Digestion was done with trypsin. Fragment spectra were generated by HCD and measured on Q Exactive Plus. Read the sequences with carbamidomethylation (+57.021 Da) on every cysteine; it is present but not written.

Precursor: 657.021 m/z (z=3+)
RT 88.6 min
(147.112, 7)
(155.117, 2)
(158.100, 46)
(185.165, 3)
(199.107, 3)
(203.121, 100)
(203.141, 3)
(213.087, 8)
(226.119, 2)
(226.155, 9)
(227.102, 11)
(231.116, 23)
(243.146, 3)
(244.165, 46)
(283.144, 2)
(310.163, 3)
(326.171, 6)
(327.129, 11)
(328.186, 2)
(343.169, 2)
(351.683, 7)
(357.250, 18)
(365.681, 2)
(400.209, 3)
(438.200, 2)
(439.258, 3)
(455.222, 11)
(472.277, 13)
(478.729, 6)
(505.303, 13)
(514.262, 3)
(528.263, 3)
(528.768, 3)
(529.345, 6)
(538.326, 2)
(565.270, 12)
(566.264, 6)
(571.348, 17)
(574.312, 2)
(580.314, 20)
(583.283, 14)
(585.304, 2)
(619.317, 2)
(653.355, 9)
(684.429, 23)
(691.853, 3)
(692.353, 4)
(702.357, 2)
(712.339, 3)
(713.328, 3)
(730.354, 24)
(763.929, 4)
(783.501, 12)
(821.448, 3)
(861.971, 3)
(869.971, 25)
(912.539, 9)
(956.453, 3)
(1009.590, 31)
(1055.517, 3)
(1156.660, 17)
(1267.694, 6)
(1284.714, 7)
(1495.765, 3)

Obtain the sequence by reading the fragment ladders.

Precursor record: m/z 657.021 | charge 3+ | neutral mass 1968.041 Da.

From a start of water plus a proton (19.018), the y ions read from the C-terminal end:
y1 147.112: +128.094 = K
y2 244.165: +97.053 = P
y3 357.250: +113.085 = L/I
y4 472.277: +115.027 = D
y5 571.348: +99.071 = V
y6 684.429: +113.081 = L/I
y7 783.501: +99.072 = V
y8 912.539: +129.038 = E
y9 1009.590: +97.051 = P
y10 1156.660: +147.070 = F
y11 1284.714: +128.054 = Q
Going from the last y ion to the whole peptide (MH+): 684.33 = a stretch that the mass alone does not identify

These steps get as far as <gap 684.33>QFPEVLVDLPK, leaving the gaps open. Each L may be isoleucine.

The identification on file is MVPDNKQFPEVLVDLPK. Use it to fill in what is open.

The gap of 684.33 is MVPDNK, calculated 684.326.
Whole peptide: calculated 1968.039 Da, measured 1968.041.

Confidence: 99%
Identified fragments: y1 147.112; y2 244.165; y3 357.250; y4 472.277; y5 571.348; y6 684.429; y7 783.501; y8 912.539; y9 1009.590; y9(2+) 505.303; y10 1156.660; y11 1284.714; y13(2+) 763.929; y14(2+) 821.448; y15(2+) 869.971; y15(3+) 580.314; b2 231.116; b6(2+) 343.169; y2-18 226.155; y11-17 1267.694; b3-18 310.163; a2 203.121; internal PE-28 199.107; internal PD 213.087; internal PE 227.102; internal NK 243.146; internal PEV 326.171; internal PDN 327.129; internal LVD 328.186; internal PEVL 439.258; internal PDNK 455.222; internal PEVLV 538.326; internal PDNKQ 583.283; internal PEVLVD 653.355; internal PDNKQF 730.354